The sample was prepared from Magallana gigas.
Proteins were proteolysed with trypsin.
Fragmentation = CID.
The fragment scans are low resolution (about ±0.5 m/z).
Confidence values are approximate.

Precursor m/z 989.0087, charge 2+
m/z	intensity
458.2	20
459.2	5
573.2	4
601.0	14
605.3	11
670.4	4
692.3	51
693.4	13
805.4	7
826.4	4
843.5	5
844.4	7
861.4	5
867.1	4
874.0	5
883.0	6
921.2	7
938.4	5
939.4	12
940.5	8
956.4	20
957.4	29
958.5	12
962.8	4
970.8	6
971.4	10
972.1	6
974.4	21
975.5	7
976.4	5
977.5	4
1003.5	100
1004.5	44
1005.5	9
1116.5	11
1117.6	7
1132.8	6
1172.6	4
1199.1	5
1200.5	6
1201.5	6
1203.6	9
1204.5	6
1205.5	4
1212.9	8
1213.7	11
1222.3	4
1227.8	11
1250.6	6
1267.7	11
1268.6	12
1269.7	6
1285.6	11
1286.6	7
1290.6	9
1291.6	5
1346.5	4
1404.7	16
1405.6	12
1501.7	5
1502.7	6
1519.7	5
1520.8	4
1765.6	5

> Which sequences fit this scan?
IMNTLNSSLPTISFPADR (confidence 0.99)

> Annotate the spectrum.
{"458.2": "y4", "459.2": "y4 isotope", "573.2": "b5", "605.3": "y5", "670.4": "b6-NH3", "692.3": "y6", "693.4": "y6 isotope", "805.4": "y7", "844.4": "b8-NH3", "861.4": "b8", "956.4": "b9-H2O", "957.4": "b9-NH3", "958.5": "b9-NH3 isotope", "974.4": "b9", "975.5": "b9 isotope", "1003.5": "y9", "1004.5": "y9 isotope", "1116.5": "y10", "1117.6": "y10 isotope", "1172.6": "b11", "1203.6": "y11", "1204.5": "y11 isotope", "1267.7": "b12-H2O", "1268.6": "b12-NH3", "1269.7": "b12-NH3 isotope", "1285.6": "b12", "1286.6": "b12 isotope", "1290.6": "y12", "1291.6": "y12 isotope", "1404.7": "y13", "1405.6": "y13 isotope", "1501.7": "b14-H2O", "1502.7": "b14-NH3", "1519.7": "b14", "1520.8": "b14 isotope"}

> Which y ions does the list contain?
y4, y5, y6, y7, y9, y10, y11, y12 and y13.

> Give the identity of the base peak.
The ion at m/z 1003.5 is y9, corresponding to the last 9 residues (PTISFPADR), charge 1+.